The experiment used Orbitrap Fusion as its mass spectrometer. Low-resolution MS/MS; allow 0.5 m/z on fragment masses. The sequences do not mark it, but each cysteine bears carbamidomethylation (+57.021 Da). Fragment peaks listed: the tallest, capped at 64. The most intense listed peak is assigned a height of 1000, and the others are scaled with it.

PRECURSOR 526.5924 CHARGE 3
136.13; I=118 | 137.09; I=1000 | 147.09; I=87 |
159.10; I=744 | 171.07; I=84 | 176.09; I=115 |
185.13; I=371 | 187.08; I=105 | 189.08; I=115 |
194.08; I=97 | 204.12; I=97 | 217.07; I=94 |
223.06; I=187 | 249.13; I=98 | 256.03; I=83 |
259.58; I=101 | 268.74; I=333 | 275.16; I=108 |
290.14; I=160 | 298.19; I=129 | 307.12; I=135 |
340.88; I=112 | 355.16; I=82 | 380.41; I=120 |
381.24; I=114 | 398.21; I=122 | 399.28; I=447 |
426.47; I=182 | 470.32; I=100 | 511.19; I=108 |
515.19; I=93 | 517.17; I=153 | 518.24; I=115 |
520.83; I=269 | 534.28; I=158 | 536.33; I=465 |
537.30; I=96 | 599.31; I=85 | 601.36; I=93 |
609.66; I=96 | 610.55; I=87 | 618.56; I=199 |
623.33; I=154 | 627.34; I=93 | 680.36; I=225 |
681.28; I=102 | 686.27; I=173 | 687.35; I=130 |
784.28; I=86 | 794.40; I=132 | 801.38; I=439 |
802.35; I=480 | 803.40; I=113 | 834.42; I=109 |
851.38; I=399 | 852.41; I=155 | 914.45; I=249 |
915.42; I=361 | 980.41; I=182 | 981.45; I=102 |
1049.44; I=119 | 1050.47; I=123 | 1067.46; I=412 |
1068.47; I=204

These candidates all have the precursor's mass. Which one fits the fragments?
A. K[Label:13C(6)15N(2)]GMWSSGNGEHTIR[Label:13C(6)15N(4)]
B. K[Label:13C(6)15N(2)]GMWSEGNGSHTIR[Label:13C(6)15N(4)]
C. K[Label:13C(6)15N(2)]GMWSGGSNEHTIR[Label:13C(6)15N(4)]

Option B, K[Label:13C(6)15N(2)]GMWSEGNGSHTIR[Label:13C(6)15N(4)]. The number of matched b and y ions is 12 for A, 20 for B and 12 for C.

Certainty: 99%
Annotation: 159.10: Imm-W, 536.33: y4, 399.28: y3, 1067.46: y10, 851.38: y8, 185.13: y1, 268.74: y4^2, 520.83: parent-H2O^3, 680.36: y6, 1068.47: y10 13C, 426.47: y8^2, 980.41: y9, 534.28: y10^2, 852.41: y8 13C, 623.33: y5, 307.12: b3-H2O, 794.40: y7, 298.19: y2, 1050.47: y10-NH3, 398.21: y7^2, 176.09: b2-H2O, 340.88: y6^2, 834.42: y8-NH3, 511.19: b4, 681.28: y6 13C, 981.45: y9 13C, 194.08: b2, 537.30: y4 13C, 627.34: y11^2, 784.28: b7